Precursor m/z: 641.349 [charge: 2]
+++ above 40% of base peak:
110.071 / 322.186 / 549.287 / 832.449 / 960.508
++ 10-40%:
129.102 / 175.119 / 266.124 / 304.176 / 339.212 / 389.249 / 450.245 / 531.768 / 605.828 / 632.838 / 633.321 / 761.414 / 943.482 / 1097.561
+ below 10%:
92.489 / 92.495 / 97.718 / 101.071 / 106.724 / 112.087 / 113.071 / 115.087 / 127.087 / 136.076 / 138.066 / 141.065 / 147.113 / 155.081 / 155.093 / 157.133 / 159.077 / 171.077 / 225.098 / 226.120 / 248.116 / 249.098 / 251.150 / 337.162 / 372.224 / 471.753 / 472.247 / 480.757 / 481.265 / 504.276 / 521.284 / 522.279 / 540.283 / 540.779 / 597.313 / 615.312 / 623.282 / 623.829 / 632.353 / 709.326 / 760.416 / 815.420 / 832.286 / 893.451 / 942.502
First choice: ALHQAKEDLTR (near certain, 99%)
Intensity explained: 83%; Organism: Homo sapiens; Precursor neutral mass: 1280.683 Da; Peptide ends: one end was not made by the enzyme; Residues whose order the peaks leave open: L9-T10
Fragment annotation: 101.071 = immonium Q | 110.071 = immonium H | 112.087 = immonium R-NH3 | 157.133 = a2 | 175.119 = y1 | 251.150 = int(LH) | 266.124 = int(HQ) | 304.176 = b3-H2O | 322.186 = b3 | 337.162 = int(HQA) | 372.224 = y3-NH3 | 389.249 = y3 | 450.245 = b4 | 471.753 = y8-H2O++ | 472.247 = y8-NH3++ | 480.757 = y8++ | 504.276 = y4 | 521.284 = b5 | 540.283 = y9-H2O++ | 540.779 = y9-NH3++ | 549.287 = y9++ | 597.313 = y10-NH3++ | 605.828 = y10++ | 615.312 = y5-H2O | 632.838 = precursor-NH3++ | 633.321 = y5 | 761.414 = y6 | 815.420 = y7-NH3 | 832.449 = y7 | 893.451 = b8 | 942.502 = y8-H2O | 943.482 = y8-NH3 | 960.508 = y8 | 1097.561 = y9

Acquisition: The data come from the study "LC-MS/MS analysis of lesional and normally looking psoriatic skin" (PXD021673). Species: Homo sapiens. Label-free proteomics of skin biopsies comparing lesional and normally looking (uninvolved) skin of plaque psoriasis patients with skin of healthy volunteers. Each patient gave a paired lesional and uninvolved biopsy; volunteers gave one biopsy each (5 per group). Differentially expressed proteins were examined for metabolic changes and estrogen-responsive proteins. The proteins underwent trypsin digestion. The measurements used Q Exactive as the mass spectrometer and HCD for fragmentation.